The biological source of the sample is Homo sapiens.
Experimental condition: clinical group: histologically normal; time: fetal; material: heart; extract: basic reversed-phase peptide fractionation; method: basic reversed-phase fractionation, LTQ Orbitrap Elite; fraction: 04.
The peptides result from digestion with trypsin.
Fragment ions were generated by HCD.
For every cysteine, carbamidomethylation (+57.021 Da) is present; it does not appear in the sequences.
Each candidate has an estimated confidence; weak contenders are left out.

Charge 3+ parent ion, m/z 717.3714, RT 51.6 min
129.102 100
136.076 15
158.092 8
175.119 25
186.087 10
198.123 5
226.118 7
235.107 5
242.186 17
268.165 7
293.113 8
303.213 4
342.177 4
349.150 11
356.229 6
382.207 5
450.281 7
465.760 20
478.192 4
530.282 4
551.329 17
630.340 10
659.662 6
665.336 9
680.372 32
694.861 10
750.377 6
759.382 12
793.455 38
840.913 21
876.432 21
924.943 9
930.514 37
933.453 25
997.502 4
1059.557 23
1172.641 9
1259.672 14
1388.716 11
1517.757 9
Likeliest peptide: [+43.0058]-LKNAYEESLEHLETFKR, probability 0.99
Chemical formula: C95H148N26O31 | Theoretical neutral mass: 2149.0804 Da | Precursor error: +5.6 ppm | Matched intensity: 92% | Neutral mass: 2149.092 Da | Stretches of unproven order: none
Interpreted peaks: [(129.10, "a(1)"), (793.46, "y(6)"), (930.51, "y(7)"), (680.37, "y(5)"), (175.12, "y(1)"), (933.45, "y(15) 2+"), (1059.56, "y(8)"), (840.91, "y(13) 2+"), (876.43, "y(14) 2+"), (465.76, "y(7) 2+"), (551.33, "y(4)"), (136.08, "immonium Y"), (1259.67, "y(10)"), (759.38, "y(12) 2+"), (1388.72, "y(11)"), (349.15, "internal NAY"), (630.34, "y(10) 2+"), (694.86, "y(11) 2+"), (186.09, "internal NA"), (1172.64, "y(9)"), (665.34, "y(16) 3+"), (1517.76, "y(12)"), (924.94, "y(15)-NH3 2+"), (293.11, "internal YE"), (158.09, "y(1)-NH3"), (450.28, "y(3)"), (268.17, "b(2)-NH3"), (750.38, "y(12)-H2O 2+"), (382.21, "b(3)-NH3"), (235.11, "internal AY"), (530.28, "y(8) 2+"), (303.21, "y(2)"), (997.50, "y(16) 2+"), (478.19, "internal NAYE")]